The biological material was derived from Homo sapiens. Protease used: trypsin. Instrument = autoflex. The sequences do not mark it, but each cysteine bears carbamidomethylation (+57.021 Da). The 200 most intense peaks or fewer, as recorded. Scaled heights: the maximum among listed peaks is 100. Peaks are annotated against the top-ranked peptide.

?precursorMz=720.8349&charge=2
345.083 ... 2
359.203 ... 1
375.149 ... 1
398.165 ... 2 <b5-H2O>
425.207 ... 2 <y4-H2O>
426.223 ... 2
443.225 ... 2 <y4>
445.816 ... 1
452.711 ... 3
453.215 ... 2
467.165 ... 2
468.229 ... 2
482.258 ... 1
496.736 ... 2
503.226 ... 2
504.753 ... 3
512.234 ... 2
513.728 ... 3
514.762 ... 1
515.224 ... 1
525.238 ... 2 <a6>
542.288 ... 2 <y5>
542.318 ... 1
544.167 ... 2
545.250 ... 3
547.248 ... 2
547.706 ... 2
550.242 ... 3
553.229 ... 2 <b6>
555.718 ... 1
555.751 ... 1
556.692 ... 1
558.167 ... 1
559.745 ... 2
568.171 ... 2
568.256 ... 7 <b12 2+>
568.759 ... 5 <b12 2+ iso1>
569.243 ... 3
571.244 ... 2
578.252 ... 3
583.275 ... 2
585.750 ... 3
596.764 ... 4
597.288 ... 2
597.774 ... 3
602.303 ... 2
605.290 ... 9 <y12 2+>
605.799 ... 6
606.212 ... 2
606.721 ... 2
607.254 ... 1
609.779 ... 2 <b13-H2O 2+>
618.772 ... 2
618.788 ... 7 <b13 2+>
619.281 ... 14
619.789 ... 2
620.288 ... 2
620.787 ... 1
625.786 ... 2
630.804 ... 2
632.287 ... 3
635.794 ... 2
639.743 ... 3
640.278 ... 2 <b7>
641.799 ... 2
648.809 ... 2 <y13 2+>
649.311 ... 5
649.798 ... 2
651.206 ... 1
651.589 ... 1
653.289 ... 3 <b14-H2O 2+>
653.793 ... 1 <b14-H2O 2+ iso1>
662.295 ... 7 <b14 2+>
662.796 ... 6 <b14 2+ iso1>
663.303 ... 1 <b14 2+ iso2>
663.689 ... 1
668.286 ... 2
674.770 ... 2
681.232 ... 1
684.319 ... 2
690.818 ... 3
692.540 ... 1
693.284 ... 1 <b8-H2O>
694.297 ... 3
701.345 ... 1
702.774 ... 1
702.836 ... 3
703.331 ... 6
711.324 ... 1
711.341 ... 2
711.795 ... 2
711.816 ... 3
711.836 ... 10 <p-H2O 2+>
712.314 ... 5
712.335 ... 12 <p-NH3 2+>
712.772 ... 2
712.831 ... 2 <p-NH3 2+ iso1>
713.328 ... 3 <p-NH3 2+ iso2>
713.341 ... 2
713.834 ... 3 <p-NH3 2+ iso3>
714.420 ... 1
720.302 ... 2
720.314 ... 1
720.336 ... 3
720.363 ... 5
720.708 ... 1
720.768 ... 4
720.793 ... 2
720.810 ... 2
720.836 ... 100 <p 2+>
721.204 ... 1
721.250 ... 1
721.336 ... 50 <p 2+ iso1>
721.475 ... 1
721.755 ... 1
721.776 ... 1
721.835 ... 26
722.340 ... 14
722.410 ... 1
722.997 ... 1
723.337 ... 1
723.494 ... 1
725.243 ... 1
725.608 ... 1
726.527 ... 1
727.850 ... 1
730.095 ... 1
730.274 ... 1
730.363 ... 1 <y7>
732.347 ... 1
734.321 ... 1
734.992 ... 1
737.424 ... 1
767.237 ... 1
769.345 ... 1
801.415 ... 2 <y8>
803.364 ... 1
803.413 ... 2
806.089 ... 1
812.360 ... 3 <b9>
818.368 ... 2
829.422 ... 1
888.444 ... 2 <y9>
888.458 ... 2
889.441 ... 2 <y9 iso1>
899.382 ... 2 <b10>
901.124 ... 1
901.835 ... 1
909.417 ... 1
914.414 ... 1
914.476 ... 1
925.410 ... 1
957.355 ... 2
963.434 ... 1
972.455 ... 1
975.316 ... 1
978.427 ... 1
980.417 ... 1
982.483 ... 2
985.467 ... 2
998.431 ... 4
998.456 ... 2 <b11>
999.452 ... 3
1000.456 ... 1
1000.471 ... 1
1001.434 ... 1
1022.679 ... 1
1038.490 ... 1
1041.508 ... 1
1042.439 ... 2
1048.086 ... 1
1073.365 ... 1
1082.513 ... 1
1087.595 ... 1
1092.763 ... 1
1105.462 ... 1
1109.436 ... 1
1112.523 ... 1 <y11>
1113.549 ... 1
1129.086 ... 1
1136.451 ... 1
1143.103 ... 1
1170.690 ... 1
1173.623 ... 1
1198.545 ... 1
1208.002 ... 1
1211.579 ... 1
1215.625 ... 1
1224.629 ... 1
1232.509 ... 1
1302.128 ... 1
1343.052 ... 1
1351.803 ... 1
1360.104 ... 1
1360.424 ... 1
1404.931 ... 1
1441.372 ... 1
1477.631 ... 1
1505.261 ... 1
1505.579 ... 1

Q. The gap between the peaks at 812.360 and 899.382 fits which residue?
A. A gap of 87.022 fits serine (S), residue mass 87.032.

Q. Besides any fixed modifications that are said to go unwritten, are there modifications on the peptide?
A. No.

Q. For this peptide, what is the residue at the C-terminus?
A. Valine (V)

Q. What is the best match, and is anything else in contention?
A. GSSPSHSATSVHTSV, probability 99%

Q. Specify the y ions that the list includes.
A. y4, y5, y7, y8, y9, y11, y12 and y13.

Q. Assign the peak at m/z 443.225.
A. The identity of the m/z 443.225 peak is y4: the last 4 residues (HTSV), charge 1+.

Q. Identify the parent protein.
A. Phosphatidylinositol-3-phosphate phosphatase MTMR1 (MTMR1, Q13613), residues 651 to 665.